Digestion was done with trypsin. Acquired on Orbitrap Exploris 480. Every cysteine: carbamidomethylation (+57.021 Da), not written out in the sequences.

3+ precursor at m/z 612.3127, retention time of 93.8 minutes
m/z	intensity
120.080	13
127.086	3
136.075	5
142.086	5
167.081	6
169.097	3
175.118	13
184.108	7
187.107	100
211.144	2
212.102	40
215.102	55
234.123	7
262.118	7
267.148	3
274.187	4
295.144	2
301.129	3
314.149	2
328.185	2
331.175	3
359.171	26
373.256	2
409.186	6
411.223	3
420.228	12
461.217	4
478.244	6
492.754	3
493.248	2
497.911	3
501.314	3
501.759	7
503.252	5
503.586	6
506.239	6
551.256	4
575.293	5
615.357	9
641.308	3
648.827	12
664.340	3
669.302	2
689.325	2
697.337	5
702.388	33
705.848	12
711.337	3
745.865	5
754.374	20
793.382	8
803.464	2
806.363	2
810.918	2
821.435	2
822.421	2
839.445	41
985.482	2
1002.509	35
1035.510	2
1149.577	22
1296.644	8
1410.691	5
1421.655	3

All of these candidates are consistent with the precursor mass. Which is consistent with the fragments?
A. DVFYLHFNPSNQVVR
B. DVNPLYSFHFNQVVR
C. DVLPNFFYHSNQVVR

Final answer: C, DVLPNFFYHSNQVVR.

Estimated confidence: 0.99
Fragment assignments:
- F immonium, 120.080
- Y immonium, 136.075
- y1, 175.118
- internal PN-CO, 184.108
- a2, 187.107
- internal LP, 211.144
- internal PN, 212.102
- b2, 215.102
- internal NF-CO, 234.123
- internal NF, 262.118
- internal FF-CO, 267.148
- y2, 274.187
- internal FF, 295.144
- internal YH, 301.129
- b3, 328.185
- internal PNF, 359.171
- y3, 373.256
- internal NFF, 409.186
- y7-H2O++, 411.223
- y7++, 420.228
- y8-H2O++, 492.754
- y8-NH3++, 493.248
- y4, 501.314
- y8++, 501.759
- y12+++, 503.252
- y12+++ M+1, 503.586
- internal PNFF, 506.239
- y9++, 575.293
- y5, 615.357
- y10++, 648.827
- internal PNFFY, 669.302
- y11-NH3++, 697.337
- y6, 702.388
- y11++, 705.848
- y12-NH3++, 745.865
- y12++, 754.374
- internal PNFFYH, 806.363
- y13++, 810.918
- y7-H2O, 821.435
- y7-NH3, 822.421
- y7, 839.445
- y8-NH3, 985.482
- y8, 1002.509
- y9, 1149.577
- y10, 1296.644
- y11, 1410.691